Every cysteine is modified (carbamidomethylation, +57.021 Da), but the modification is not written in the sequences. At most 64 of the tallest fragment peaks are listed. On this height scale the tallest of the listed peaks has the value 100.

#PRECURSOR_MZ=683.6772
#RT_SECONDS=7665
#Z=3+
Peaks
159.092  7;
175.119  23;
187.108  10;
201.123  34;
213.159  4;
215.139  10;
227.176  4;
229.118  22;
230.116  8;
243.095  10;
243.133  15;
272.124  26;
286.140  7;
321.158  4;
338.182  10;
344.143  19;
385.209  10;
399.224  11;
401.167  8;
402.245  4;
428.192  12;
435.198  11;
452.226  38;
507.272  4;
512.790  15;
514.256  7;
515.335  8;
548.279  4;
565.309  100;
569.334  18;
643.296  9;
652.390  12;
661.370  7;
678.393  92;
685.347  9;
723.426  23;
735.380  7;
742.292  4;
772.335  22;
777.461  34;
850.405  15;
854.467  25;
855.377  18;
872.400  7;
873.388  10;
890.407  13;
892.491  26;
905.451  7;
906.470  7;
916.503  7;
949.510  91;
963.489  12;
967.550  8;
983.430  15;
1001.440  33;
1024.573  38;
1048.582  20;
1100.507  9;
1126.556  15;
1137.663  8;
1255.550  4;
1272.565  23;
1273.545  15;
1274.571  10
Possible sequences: {"LN[+0.9840]GVEEETQVGDVLLNYR": 0.98}
Mods: deamidation on N2
Calculated mass: 2048.0062 Da
Share of listed intensity explained: 65%
Cleavages seen: 16 of 17
From protein: Transporter (B9G79_17010, A0A1Z3NCI3)
Position in protein: 84-101
Measured neutral mass: 2048.010 Da
Peak assignments:
y(1)	175.119
a(2)	201.123
int. VL	213.159
int. LL	227.176
b(2)	229.118
int. TQ	230.116
int. N[+0.9840]GV	272.124
b(3)	286.140
y(2)-NH3	321.158
y(2)	338.182
b(4)	385.209
int. N[+0.9840]GVE	401.167
y(3)-NH3	435.198
y(3)	452.226
b(5)	514.256
y(4)-NH3	548.279
y(4)	565.309
b(6)	643.296
y(5)-NH3	661.370
y(5)	678.393
b(7)	772.335
y(6)	777.461
b(8)-H2O	855.377
b(8)	873.388
y(7)	892.491
y(8)	949.510
b(9)-H2O	983.430
b(9)	1001.440
y(9)	1048.582
b(10)	1100.507
b(12)	1272.565

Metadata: Recorded for this sample: organism: Bdellovibrio bacteriovorus; material: cells; extract: whole cell extract; method: Q Exactive, HCD, 120 min gradient. Proteins were subjected to digestion with trypsin. Fragmented by HCD.